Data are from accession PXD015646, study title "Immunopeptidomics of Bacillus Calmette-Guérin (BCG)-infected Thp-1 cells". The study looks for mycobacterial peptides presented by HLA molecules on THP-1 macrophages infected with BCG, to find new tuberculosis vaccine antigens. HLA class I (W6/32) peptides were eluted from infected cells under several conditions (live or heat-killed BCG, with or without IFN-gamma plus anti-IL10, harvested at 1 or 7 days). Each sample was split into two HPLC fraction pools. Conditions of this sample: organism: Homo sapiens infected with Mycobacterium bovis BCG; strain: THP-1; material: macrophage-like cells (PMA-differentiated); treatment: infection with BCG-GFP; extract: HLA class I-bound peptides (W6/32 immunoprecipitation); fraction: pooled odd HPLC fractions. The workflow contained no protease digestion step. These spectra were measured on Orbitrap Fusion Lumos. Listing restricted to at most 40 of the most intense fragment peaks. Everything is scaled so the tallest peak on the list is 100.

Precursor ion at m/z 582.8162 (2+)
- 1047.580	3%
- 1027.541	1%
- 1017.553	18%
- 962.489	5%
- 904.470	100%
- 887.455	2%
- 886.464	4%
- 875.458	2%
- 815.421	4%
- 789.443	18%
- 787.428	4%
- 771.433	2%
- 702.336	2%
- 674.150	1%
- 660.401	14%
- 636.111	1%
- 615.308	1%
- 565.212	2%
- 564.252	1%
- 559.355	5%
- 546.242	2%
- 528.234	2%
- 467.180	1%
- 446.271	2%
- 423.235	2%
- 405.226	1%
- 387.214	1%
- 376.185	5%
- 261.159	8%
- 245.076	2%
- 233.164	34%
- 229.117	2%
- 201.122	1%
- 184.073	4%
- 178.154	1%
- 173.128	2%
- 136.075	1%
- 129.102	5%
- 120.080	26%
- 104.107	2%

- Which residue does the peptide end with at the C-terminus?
  Alanine, symbol A.

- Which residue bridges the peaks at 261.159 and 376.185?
  They sit 115.026 apart, and that matches aspartate (D) (residue mass 115.027).

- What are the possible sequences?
  FLDETLRSLA (prob. 0.99)

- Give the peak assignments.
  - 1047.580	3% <unknown>
- 1027.541	1% <unknown>
- 1017.553	18% <y9>
- 962.489	5% <b8>
- 904.470	100% <y8>
- 887.455	2% <unknown>
- 886.464	4% <y8-H2O>
- 875.458	2% <b7>
- 815.421	4% <unknown>
- 789.443	18% <y7>
- 787.428	4% <unknown>
- 771.433	2% <y7-H2O>
- 702.336	2% <unknown>
- 674.150	1% <unknown>
- 660.401	14% <y6>
- 636.111	1% <unknown>
- 615.308	1% <unknown>
- 565.212	2% <unknown>
- 564.252	1% <unknown>
- 559.355	5% <y5>
- 546.242	2% <unknown>
- 528.234	2% <unknown>
- 467.180	1% <unknown>
- 446.271	2% <y4>
- 423.235	2% <unknown>
- 405.226	1% <unknown>
- 387.214	1% <unknown>
- 376.185	5% <b3>
- 261.159	8% <b2>
- 245.076	2% <int. DE>
- 233.164	34% <a2>
- 229.117	2% <int. LD>
- 201.122	1% <int. SL>
- 184.073	4% <unknown>
- 178.154	1% <unknown>
- 173.128	2% <int. SL-CO>
- 136.075	1% <unknown>
- 129.102	5% <unknown>
- 120.080	26% <immonium F>
- 104.107	2% <unknown>